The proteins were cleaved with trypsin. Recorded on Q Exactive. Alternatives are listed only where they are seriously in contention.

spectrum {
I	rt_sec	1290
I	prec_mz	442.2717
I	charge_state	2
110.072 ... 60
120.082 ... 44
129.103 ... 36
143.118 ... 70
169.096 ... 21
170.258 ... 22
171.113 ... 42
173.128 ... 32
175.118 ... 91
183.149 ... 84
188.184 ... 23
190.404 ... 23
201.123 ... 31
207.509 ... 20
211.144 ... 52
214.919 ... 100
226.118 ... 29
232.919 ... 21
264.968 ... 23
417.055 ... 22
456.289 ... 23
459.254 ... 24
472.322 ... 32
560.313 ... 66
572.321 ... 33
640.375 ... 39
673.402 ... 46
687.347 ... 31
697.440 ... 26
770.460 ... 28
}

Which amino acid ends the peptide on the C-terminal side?
R = arginine.

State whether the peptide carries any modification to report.
No reportable modification.

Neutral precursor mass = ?
Neutral mass = 2 × (m/z − 1.00728) = 882.529 Da.

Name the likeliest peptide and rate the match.
  IPLATVNR: high

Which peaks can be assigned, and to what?
175.118 y1 +R, 560.313 y5, 673.402 y6 +L, 211.144 b2 +IP, 183.149 a2

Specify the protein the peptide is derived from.
AAA ATPase (ERS007720_00376, A0A655I5C2), residues 47 to 54; it is shared, with other genes numbering 4.

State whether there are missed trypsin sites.
It has none.